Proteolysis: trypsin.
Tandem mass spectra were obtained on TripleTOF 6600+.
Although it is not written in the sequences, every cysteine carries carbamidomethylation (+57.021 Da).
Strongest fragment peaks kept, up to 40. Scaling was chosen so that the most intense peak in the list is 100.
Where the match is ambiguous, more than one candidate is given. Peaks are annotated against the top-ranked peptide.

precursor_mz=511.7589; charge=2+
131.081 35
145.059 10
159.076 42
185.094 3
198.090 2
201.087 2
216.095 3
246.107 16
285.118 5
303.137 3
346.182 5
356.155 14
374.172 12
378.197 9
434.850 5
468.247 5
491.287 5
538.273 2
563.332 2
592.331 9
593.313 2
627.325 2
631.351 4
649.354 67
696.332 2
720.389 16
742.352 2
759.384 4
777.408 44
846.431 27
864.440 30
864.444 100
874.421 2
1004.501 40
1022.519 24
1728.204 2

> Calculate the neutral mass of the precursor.
1021.503 Da, i.e. (m/z − 1.00728) × 2.

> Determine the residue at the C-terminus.
K (lysine).

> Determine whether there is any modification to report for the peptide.
The answer is no.

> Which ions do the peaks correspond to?
| m/z | ion |
|---|---|
| 378.197 | y(4) |
| 491.287 | y(5) +L |
| 592.331 | y(6) +T |
| 649.354 | y(7) +G |
| 720.389 | y(8) +A |
| 777.408 | y(9) +G |
| 864.444 | y(10) +S |
| 468.247 | y(11) 2+ +A |
| 159.076 | b(2) +SA |
| 246.107 | b(3) +S |
| 374.172 | b(5) +GA |
| 631.351 | y(7)-H2O |
| 846.431 | y(10)-H2O |
| 285.118 | b(4)-H2O |
| 356.155 | b(5)-H2O |
| 131.081 | a(2) |
| 1022.519 | precursor |

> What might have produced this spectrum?
SASGAGTLSGSK
Posterior probability: 0.99

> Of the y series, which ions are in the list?
y4, y5, y6, y7, y8, y9, y10 and y11.